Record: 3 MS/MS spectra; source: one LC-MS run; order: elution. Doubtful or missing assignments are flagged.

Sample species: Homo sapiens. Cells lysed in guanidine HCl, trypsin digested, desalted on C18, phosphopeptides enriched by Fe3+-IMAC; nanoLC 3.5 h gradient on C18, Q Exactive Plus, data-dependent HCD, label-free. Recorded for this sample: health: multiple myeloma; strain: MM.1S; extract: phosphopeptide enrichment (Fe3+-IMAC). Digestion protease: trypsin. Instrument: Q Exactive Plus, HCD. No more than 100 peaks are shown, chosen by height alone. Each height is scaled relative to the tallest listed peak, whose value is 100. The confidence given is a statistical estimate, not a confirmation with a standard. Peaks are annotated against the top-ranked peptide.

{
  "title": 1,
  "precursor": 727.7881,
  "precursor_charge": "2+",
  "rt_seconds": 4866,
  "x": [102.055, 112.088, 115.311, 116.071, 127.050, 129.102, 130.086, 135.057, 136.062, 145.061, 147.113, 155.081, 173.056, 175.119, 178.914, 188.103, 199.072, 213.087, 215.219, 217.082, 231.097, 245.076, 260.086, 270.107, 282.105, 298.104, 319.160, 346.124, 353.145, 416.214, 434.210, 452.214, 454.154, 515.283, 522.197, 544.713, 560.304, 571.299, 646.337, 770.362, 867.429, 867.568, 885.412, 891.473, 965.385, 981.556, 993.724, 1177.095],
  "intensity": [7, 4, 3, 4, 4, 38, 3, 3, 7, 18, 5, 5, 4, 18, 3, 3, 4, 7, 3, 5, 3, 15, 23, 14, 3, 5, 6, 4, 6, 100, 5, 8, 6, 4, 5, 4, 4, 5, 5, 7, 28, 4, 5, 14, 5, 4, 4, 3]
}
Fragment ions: y1 = 147.113 | y3 = 319.160 | y4 = 416.214 | y5 = 515.283 | y9 = 965.385 | b2 = 145.061 | b3 = 260.086 | y1-H2O = 129.102 | y1-NH3 = 130.086 | y8-H3PO4 = 770.362 | y9-H3PO4 = 867.429 | y9-H3PO4 2+ = 434.210 | b2-H2O = 127.050 | int. PG = 155.081 | int. GD = 173.056 | int. ET-H2O = 213.087 | int. DE-CO = 217.082 | int. ET = 231.097 | int. DE = 245.076 | int. PGD = 270.107 | int. DET = 346.124 | imm E = 102.055
Match: SGDETPGS[Phospho]EVPGDK (99%)
Theoretical neutral mass: 1453.5610 Da
Backbone bonds with an ion: 7 of 13
Protein: Heterogeneous nuclear ribonucleoprotein U-like protein 2 (HNRNPUL2, Q1KMD3)
Position in protein: 161-174

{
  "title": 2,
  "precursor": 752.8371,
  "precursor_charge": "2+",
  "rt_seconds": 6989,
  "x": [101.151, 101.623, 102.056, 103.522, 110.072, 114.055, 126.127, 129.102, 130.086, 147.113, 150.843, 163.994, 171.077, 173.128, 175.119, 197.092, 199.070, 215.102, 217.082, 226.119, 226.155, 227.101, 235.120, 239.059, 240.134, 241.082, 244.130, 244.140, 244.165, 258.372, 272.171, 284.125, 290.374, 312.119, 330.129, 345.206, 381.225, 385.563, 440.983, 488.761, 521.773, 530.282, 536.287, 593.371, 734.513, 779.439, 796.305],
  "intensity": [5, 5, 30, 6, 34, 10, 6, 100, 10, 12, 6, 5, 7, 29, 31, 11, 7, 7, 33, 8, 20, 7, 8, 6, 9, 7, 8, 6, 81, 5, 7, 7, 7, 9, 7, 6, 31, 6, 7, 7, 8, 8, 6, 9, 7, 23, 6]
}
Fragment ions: y1 = 147.113 | y2 = 244.165 | y3 = 381.225 | y5 = 593.371 | y7 = 779.439 | b1 = 114.055 | b2 = 215.102 | b3 = 330.129 | y1-H2O = 129.102 | y1-NH3 = 130.086 | y2-H2O = 226.155 | y9-H3PO4 2+ = 488.761 | b2-H2O = 197.092 | b3-H2O = 312.119 | imm E = 102.056 | imm H = 110.072
Match: [Acetyl]-ATDTS[Phospho]QGELVHPK (80%); else [Acetyl]-ATDT[Phospho]SQGELVHPK (15%)
These differ only in where the modification sits.
Protein: Heterochromatin protein 1-binding protein 3 (HP1BP3, Q5SSJ5)
Position in protein: 2-14

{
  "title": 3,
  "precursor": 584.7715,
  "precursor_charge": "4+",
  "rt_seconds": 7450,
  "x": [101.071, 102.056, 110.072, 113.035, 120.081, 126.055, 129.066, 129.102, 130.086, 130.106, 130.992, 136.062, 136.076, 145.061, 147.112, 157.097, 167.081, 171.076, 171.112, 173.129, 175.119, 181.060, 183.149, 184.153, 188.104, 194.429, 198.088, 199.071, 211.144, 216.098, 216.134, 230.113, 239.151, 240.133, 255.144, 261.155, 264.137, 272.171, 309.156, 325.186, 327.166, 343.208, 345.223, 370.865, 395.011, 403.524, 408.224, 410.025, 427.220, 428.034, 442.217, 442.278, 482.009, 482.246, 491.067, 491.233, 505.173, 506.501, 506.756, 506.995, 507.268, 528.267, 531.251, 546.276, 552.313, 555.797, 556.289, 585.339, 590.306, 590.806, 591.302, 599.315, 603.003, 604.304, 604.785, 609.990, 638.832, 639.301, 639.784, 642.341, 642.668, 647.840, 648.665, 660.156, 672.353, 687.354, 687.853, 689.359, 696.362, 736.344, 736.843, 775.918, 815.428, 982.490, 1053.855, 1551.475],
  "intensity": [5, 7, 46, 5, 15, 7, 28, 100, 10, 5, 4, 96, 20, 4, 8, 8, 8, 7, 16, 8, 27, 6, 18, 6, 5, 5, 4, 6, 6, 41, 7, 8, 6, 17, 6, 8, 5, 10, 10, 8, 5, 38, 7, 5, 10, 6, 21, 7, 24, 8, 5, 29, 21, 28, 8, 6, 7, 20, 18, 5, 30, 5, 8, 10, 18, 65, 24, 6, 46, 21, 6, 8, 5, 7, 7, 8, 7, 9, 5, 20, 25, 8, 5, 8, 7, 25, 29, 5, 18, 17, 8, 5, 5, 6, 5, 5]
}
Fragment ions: y1 = 175.119 | y3 = 345.223 | y8 2+ = 442.217 | y11 2+ = 604.785 | y11 3+ = 403.524 | b2 = 216.098 | y10-H3PO4 2+ = 507.268 | y11-H3PO4 2+ = 555.797 | y12-H3PO4 2+ = 599.315 | y12-H2O 2+ = 639.301 | y12-NH3 2+ = 639.784 | y13-H3PO4 2+ = 647.840 | y14-H3PO4 2+ = 696.362 | y14-H2O 2+ = 736.344 | b2-H2O = 198.088 | b2-NH3 = 199.071 | a2 = 188.104 | int. NPP = 309.156 | imm Q = 101.071 | y14-H2O 2+ M+1 = 736.843
Match: TNPPT[Phospho]QKPPSPPMS[Phospho]GRGTLGR (50%); else TNPPT[Phospho]QKPPSPPMSGRGT[Phospho]LGR (15%); else TNPPTQKPPS[Phospho]PPMS[Phospho]GRGTLGR (15%); else TNPPTQKPPS[Phospho]PPMSGRGT[Phospho]LGR (5%)
These differ only in where the modification sits.
Protein: Abl interactor 1 (ABI1, Q8IZP0)
Position in protein: 174-194